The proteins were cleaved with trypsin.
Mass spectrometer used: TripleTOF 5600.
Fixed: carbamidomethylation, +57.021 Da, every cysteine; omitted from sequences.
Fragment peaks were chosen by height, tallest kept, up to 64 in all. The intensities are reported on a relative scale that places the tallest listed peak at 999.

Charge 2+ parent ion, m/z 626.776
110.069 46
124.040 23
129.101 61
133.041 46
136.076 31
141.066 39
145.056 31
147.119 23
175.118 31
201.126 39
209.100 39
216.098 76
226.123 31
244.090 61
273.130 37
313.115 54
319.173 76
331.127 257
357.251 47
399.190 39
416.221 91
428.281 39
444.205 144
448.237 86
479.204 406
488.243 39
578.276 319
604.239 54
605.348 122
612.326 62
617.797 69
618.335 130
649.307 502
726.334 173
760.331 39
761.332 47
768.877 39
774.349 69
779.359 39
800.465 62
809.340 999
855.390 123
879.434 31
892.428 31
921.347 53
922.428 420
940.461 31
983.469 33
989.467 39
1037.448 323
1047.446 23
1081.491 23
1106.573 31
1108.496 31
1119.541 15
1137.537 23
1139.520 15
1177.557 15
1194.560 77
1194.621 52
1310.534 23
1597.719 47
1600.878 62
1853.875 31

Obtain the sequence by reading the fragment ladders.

The precursor is at m/z 626.776, its charge is 2+, and its neutral mass is 1251.537 Da.

Take water plus a proton (19.018) as the start and read the y series from the C-terminus:
y1 175.118: +156.100 = R
y3 319.173: +144.055 = possibly G + S
y4 479.204: +160.031 = C(+57.02)
y5 578.276: +99.072 = V
y6 649.307: +71.031 = A
y7 809.340: +160.033 = C(+57.02)
y8 922.428: +113.088 = L/I
y9 1037.448: +115.020 = D
y10 1108.496: +71.048 = A
From the last y ion to the intact peptide (MH+): 144.05 = possibly G + S

b ions read from the N-terminal end; the starting point is a proton (1.007):
b? 216.098: +215.091 = possibly N + T, or Q + S
b? 331.127: +115.029 = D
b? 444.205: +113.078 = L/I
b? 604.239: +160.034 = C(+57.02)
b? 774.349: +170.110 = possibly A + V, or G + L/I

What the steps support is [gap 144.05]ADLCAVC[gap 144.055]R; they leave the rest open. Mass does not tell L from I, so L stands for either.

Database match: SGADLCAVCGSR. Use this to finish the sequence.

144.05 = SG (calculated 144.053)
144.055 = GS (calculated 144.053)
Its calculated mass is 1251.534 Da, and the precursor gives 1251.537.

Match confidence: very high, 99%
Fragment assignments: 175.118: y1+, 319.173: y3+, 479.204: y4+, 578.276: y5+, 649.307: y6+, 809.340: y7+, 922.428: y8+, 1037.448: y9+, 1108.496: y10+, 216.098: b3+, 331.127: b4+, 444.205: b5+, 604.239: b6+, 774.349: b8+, 313.115: b4-H2O+, 133.041: immonium C(cam)